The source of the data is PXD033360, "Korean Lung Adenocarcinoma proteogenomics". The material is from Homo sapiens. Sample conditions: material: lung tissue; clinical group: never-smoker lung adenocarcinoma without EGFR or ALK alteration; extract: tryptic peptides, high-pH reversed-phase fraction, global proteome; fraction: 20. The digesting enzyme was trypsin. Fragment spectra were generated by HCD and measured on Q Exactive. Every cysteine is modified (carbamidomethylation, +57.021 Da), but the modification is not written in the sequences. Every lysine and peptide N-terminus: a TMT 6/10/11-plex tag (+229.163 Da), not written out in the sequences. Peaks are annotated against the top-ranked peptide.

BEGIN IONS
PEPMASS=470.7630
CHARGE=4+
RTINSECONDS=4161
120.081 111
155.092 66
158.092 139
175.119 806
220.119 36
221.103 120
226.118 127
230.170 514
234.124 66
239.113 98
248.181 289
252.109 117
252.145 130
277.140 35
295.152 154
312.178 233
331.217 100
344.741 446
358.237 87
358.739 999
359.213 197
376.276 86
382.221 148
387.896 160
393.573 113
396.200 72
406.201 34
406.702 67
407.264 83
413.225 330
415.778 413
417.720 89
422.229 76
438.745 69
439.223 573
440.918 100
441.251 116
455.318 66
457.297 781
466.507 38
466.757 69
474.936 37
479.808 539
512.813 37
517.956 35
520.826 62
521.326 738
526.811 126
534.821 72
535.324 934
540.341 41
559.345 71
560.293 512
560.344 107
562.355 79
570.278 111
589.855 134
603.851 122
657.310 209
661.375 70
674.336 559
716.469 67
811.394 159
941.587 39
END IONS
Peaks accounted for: 175.119 y1 +R | 312.178 y2 +H | 413.225 y3 +T | 560.293 y4 +F | 674.336 y5 +N | 811.394 y6 +H | 406.201 y6^2 | 359.213 b1 +E | 716.469 b2 +K | 358.739 b2^2 | 407.264 b3^2 +P | 941.587 b4 +Q | 535.324 b5^2 +Q | 603.851 b6^2 +H | 440.918 b7^3 +N | 158.092 y1-17 | 295.152 y2-17 | 396.200 y3-17 | 657.310 y5-17 | 526.811 b5-17^2 | 331.217 a1 | 466.507 p-17^4 | 221.103 internal-TH-18 | 226.118 internal-PQ | 239.113 internal-TH | 252.109 internal-HN | 455.318 internal-KP | 120.081 imm(F) | 230.170 tag ion | 441.251 b7^3 13C | 466.757 p-17^4 13C
Plausible peptides:
  EKPQQHNFTHR (0.99)
Calculated monoisotopic mass: 1879.0219 Da; Error: +0.6 ppm; Cleavages seen: 10 of 10; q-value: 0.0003; Taxon: Homo sapiens; Measured neutral mass: 1879.023 Da